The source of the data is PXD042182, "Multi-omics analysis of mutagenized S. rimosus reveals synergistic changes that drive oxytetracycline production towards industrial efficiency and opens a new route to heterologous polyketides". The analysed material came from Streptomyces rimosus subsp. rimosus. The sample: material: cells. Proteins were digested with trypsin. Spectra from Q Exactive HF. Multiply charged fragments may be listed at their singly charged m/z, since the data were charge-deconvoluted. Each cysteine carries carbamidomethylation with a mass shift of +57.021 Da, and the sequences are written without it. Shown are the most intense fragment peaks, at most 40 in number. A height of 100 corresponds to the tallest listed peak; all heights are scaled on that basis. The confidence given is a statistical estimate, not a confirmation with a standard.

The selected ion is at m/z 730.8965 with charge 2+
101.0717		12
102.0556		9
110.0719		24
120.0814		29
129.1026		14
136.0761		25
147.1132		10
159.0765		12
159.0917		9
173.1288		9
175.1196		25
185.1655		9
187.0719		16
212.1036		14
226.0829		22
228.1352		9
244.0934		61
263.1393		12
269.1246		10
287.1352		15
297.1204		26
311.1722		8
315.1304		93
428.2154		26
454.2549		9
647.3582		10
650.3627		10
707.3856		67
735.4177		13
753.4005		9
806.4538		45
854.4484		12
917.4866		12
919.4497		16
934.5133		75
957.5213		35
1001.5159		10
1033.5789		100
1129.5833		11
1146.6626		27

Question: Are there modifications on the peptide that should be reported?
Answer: No, there is none to report.

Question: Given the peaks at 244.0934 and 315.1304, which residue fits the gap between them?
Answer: The gap equals 71.0370 and corresponds to alanine (A), which has a residue mass of 71.0371.

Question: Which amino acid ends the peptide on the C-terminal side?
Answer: Arginine (R)

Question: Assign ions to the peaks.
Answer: y1+ +R (175.1196) | y6+ (650.3627) | y7+ +G (707.3856) | y8+ +V (806.4538) | y9+ +Q (934.5133) | y10+ +V (1033.5789) | y11+ +I (1146.6626) | b2+ +DA (187.0719) | b3+ +G (244.0934) | b4+ +A (315.1304) | b5+ +I (428.2154) | y9-NH3+ (917.4866) | b3-H2O+ (226.0829) | b4-H2O+ (297.1204) | a2+ (159.0765) | a4+ (287.1352) | internal VQ (228.1352) | imm(Q) (101.0717) | imm(F) (120.0814)

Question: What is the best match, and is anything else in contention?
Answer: DAGAIVQVGSALGFR (confidence 99%)

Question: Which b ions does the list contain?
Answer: b2, b3, b4 and b5.